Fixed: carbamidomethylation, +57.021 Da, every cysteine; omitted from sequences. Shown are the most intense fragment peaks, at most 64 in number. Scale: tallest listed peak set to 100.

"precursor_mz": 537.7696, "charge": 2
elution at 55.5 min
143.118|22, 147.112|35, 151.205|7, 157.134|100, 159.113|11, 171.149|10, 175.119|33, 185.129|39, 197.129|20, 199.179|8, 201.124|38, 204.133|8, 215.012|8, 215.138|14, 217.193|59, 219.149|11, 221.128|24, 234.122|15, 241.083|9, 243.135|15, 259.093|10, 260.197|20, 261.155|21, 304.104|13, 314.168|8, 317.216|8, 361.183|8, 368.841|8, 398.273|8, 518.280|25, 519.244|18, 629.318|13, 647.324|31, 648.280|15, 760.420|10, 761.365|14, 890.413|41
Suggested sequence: AIEIEEENK (99%)
Elemental formula: C45H75N11O19
Mass error: +0.5 ppm
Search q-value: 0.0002
Measured neutral mass: 1073.525 Da
Order not shown by the fragments: A1-I2
Peak assignments:
143.118|22 ?, 147.112|35 y1, 151.205|7 ?, 157.134|100 a2, 159.113|11 ?, 171.149|10 ?, 175.119|33 ?, 185.129|39 b2, 197.129|20 ?, 199.179|8 ?, 201.124|38 ?, 204.133|8 ?, 215.012|8 ?, 215.138|14 ?, 217.193|59 ?, 219.149|11 ?, 221.128|24 ?, 234.122|15 ?, 241.083|9 ?, 243.135|15 ?, 259.093|10 ?, 260.197|20 ?, 261.155|21 y2, 304.104|13 ?, 314.168|8 b3, 317.216|8 ?, 361.183|8 ?, 368.841|8 ?, 398.273|8 ?, 518.280|25 ?, 519.244|18 y4, 629.318|13 ?, 647.324|31 ?, 648.280|15 y5, 760.420|10 ?, 761.365|14 y6, 890.413|41 y7

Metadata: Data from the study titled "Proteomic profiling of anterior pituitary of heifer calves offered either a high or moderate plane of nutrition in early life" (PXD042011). In terms of species, the sample is from Bos taurus. Experimental condition: material: anterior pituitary; treatment: high plane of nutrition; time: 21 weeks of age. Proteins were cut into peptides with trypsin. Note that the data were acquired on Q Exactive HF with HCD fragmentation.